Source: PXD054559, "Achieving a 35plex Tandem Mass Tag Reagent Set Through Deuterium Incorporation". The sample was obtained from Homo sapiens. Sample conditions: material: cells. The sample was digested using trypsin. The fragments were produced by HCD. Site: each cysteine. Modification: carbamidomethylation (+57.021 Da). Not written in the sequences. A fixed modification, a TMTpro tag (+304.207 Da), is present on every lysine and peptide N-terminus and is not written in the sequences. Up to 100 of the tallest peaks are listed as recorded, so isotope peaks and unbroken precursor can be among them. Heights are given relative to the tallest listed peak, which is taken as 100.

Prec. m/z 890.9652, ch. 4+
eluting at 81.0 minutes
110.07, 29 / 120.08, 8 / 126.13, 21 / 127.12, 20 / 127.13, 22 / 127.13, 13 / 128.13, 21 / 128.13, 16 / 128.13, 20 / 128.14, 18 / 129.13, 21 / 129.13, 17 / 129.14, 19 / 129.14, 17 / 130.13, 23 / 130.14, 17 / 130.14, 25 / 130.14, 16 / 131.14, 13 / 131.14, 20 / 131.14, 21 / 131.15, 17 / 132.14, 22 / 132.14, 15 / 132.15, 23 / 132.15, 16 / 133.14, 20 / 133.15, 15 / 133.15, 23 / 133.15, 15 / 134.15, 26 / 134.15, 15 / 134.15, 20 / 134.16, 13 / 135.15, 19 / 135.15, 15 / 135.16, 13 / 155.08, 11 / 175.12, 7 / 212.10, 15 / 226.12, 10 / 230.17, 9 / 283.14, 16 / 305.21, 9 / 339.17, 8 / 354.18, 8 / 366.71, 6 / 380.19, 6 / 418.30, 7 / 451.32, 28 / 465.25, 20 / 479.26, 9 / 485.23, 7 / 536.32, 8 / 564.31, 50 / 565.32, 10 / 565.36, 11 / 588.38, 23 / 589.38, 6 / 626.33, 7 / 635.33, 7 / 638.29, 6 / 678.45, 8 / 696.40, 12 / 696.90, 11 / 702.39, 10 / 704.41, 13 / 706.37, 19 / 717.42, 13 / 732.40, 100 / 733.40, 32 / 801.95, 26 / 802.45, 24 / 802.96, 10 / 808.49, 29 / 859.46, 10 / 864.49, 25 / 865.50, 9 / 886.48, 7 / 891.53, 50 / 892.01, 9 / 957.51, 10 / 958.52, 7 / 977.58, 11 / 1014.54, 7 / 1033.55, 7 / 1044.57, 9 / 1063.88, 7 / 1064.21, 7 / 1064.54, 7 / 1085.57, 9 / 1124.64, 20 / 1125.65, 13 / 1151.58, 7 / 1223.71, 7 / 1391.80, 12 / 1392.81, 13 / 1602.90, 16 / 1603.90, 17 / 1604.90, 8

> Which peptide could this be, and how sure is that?
  CVPAPGAGASGGTSPSATQPNPAVFIFEHK	high

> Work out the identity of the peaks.
451.32 [y_1]; 588.38 [y_2]; 717.42 [y_3]; 864.49 [y_4]; 977.58 [y_5]; 1124.64 [y_6]; 1223.71 [y_7]; 1391.80 [y_9]; 696.40 [y_9²⁺]; 1602.90 [y_11]; 801.95 [y_11²⁺]; 465.25 [b_1]; 564.31 [b_2]; 732.40 [b_4]; 886.48 [b_6]; 957.51 [b_7]; 1014.54 [b_8]; 1085.57 [b_9]; 536.32 [a_2]; 704.41 [a_4]; 155.08 [internal PG]; 212.10 [internal PN]; 226.12 [internal QP]; 283.14 [internal NPA]; 354.18 [internal PGAGA]; 380.19 [internal PNPA]; 479.26 [internal PNPAV]; 485.23 [internal PSATQ]; 626.33 [internal PNPAVF]; 110.07 [Imm-H]; 120.08 [Imm-F]; 305.21 [cleaved tag]; 126.13 [reporter]; 127.12 [reporter]; 127.13 [reporter]; 127.13 [reporter]; 128.13 [reporter]; 128.13 [reporter]; 128.13 [reporter]; 128.14 [reporter]; 129.13 [reporter]; 129.13 [reporter]; 129.14 [reporter]; 129.14 [reporter]; 130.13 [reporter]; 130.14 [reporter]; 130.14 [reporter]; 130.14 [reporter]; 131.14 [reporter]; 131.14 [reporter]; 131.14 [reporter]; 131.15 [reporter]; 132.14 [reporter]; 132.14 [reporter]; 132.15 [reporter]; 132.15 [reporter]; 133.14 [reporter]; 133.15 [reporter]; 133.15 [reporter]; 133.15 [reporter]; 134.15 [reporter]; 134.15 [reporter]; 134.15 [reporter]; 134.16 [reporter]; 135.15 [reporter]; 135.15 [reporter]; 135.16 [reporter]; 565.32 [b_2 iso1]; 589.38 [y_2 iso1]; 696.90 [y_9²⁺ iso1]; 733.40 [b_4 iso1]; 802.45 [y_11²⁺ iso1]; 802.96 [y_11²⁺ iso2]; 865.50 [y_4 iso1]; 958.52 [b_7 iso1]; 1125.65 [y_6 iso1]; 1392.81 [y_9 iso1]; 1603.90 [y_11 iso1]; 1604.90 [y_11 iso2]